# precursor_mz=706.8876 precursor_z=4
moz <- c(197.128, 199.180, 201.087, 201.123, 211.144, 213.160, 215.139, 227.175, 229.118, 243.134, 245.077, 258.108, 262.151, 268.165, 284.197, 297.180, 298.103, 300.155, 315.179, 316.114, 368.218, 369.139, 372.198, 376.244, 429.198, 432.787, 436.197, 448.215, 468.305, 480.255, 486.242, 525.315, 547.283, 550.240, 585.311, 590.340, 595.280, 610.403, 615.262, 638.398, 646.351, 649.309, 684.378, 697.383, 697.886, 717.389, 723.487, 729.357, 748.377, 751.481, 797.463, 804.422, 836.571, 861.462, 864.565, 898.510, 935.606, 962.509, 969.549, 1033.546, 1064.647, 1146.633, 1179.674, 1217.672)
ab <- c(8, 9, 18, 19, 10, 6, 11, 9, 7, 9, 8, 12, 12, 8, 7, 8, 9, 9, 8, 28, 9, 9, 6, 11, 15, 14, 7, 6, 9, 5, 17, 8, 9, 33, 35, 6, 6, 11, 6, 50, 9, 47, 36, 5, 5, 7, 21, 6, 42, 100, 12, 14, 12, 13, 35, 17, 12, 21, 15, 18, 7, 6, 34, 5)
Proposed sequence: ASRPLLIIAEDIEGEALATLVVNNM(ox)R
Probability correct: 99%
Runners-up: nothing close
PTMs: oxidation on M25
Molecular formula: C122H210N34O40S
Precursor error: +1.7 ppm
Share of listed intensity explained: 87%
Species: Aliivibrio salmonicida
Precursor neutral mass: 2823.521 Da
Marked peaks: y3 = 436.197 | y4 = 550.240 | y5 = 649.309 | y6 = 748.377 | y7 = 861.462 | y8 = 962.509 | y9 = 1033.546 | y10 = 1146.633 | y11 = 1217.672 | b3 = 315.179 | b5 = 525.315 | b6 = 638.398 | b7 = 751.481 | b7++ = 376.244 | b8 = 864.565 | b8++ = 432.787 | b9 = 935.606 | b9++ = 468.305 | b10 = 1064.647 | b11 = 1179.674 | b11++ = 590.340 | y3-CH4SO = 372.198 | y4-CH4SO = 486.242 | y5-CH4SO = 585.311 | y6-CH4SO = 684.378 | y7-CH4SO = 797.463 | y8-CH4SO = 898.510 | y9-CH4SO = 969.549 | a6 = 610.403 | a7 = 723.487 | a8 = 836.571 | int TL-H2O = 197.128 | int LL-CO = 199.180 | int AE = 201.087 | int DI-CO = 201.123 | int PL = 211.144 | int LV = 213.160 | int TL = 215.139 | int LL = 227.175 | int DI = 229.118 | int IE = 243.134 | int ED = 245.077 | int GEA = 258.108 | int AED-H2O = 298.103 | int IEG = 300.155 | int AED = 316.114 | int IAED = 429.198

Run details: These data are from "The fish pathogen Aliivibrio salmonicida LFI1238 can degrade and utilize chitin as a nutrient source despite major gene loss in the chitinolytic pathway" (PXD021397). The sample analysed here came from Aliivibrio salmonicida LFI1238. Conditions of this sample: strain: LFI1238; medium: minimal medium with 1% beta-chitin as sole carbon source; time: mid-exponential phase. The peptides result from digestion with trypsin. MS/MS on Q Exactive, fragmentation by HCD.